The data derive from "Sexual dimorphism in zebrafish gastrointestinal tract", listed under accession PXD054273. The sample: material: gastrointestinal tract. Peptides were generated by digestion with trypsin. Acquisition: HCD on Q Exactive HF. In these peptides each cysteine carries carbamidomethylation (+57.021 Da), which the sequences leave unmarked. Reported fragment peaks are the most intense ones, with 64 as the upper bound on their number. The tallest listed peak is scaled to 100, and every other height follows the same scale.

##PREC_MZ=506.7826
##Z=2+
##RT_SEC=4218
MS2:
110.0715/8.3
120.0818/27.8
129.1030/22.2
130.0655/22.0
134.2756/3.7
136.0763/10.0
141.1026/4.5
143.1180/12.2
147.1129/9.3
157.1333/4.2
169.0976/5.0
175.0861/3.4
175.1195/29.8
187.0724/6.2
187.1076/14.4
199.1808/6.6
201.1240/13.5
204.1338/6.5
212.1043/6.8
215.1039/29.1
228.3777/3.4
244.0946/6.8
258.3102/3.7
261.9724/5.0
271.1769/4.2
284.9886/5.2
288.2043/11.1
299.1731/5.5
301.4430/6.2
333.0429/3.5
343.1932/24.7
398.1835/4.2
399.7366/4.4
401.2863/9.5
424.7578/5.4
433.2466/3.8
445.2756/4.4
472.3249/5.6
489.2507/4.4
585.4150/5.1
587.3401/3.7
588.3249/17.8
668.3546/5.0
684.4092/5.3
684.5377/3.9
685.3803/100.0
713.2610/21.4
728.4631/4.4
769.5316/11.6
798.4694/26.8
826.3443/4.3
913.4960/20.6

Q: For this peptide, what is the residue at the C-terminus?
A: The residue is arginine (R).

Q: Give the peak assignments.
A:
- 175.1195: y1
- 187.1076: a2
- 212.1043: int(PN)
- 215.1039: b2
- 271.1769: y2-17
- 288.2043: y2
- 343.1932: y5^2+
- 398.1835: int(PNW)
- 399.7366: y6^2+
- 588.3249: y4
- 668.3546: y5-17
- 685.3803: y5
- 798.4694: y6
- 913.4960: y7

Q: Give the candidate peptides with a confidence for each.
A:
  VDLPNWLR | near certain, 99%
Another precursor seems to contribute: NEALIALLR (2+), giving b2 244.0946, y3 401.2863, y4 472.3249, y5 585.4150, y7 769.5316